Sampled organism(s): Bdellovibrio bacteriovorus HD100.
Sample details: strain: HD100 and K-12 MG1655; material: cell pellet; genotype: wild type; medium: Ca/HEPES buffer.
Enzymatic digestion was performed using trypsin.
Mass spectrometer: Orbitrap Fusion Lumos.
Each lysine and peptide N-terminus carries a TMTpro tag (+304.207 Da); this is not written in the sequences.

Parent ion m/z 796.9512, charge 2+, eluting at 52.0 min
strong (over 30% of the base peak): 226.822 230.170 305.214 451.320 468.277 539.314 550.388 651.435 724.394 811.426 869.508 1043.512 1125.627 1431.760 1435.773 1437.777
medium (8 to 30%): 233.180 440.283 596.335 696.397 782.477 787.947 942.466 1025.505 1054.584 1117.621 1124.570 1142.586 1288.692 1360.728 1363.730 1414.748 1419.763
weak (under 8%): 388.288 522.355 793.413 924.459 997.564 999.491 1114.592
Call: YAGQSMTVK
Posterior probability: 99%
Other contenders: nothing close
Mods: only the fixed ones | Precursor error: -0.7 ppm | Bonds covered: 8 of 8 | Protein's organism: Bdellovibrio bacteriovorus | Observed mass: 1591.888 Da
Ions assigned: [(305.214, "tag ion"), (440.283, "a1"), (451.320, "y1"), (468.277, "b1"), (539.314, "b2"), (550.388, "y2"), (596.335, "b3"), (651.435, "y3"), (696.397, "a4"), (724.394, "b4"), (782.477, "y4"), (787.947, "parent-18^2+"), (793.413, "b5-18"), (811.426, "b5"), (869.508, "y5"), (924.459, "b6-18"), (942.466, "b6"), (997.564, "y6"), (1025.505, "b7-18"), (1043.512, "b7"), (1054.584, "y7"), (1114.592, "a8"), (1124.570, "b8-18"), (1125.627, "y8"), (1142.586, "b8")]